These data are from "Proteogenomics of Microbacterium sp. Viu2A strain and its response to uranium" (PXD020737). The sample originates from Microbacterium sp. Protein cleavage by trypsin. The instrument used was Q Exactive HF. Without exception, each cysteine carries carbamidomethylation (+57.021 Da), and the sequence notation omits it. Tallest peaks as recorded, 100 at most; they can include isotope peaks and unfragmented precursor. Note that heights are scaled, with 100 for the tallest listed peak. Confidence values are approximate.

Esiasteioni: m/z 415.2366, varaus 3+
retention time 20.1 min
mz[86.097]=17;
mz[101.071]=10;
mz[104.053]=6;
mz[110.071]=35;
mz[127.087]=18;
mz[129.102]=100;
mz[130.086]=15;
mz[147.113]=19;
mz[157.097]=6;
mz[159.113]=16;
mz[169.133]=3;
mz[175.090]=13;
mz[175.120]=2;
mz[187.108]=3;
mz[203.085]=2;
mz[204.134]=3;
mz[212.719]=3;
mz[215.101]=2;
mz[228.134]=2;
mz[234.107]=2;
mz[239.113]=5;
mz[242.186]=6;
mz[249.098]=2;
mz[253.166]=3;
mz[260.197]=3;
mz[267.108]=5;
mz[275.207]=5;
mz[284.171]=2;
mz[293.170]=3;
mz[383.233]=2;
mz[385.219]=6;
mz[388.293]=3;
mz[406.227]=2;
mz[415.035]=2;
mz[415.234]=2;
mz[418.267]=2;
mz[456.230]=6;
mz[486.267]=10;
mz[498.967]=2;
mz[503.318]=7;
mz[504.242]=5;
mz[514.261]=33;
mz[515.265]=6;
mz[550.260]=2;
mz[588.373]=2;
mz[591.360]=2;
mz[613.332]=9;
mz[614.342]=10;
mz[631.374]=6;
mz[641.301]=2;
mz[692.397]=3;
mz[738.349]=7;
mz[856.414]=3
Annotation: y1 147.11, y2 275.21, y3 388.29, y4 503.32, y5 631.37, b3 385.22, b4 514.26, b5 613.33, b7 856.41, y1-H2O 129.10, y1-NH3 130.09, b2-NH3 253.17, b2-NH3(2+) 127.09, a4 486.27, p(3+) 415.23, immonium L/I 86.10, immonium Q 101.07, b4 isotope 515.27
Proposed sequence: LRDEVQDLKK
Estimated probability: 0.99
Next best: none
Chemical formula: C53H94N16O18; Theoretical neutral mass: 1242.6932 Da; Precursor error: -4.2 ppm; Bond coverage: 7 of 9; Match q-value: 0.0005; Residues whose order the peaks leave open: L1-D3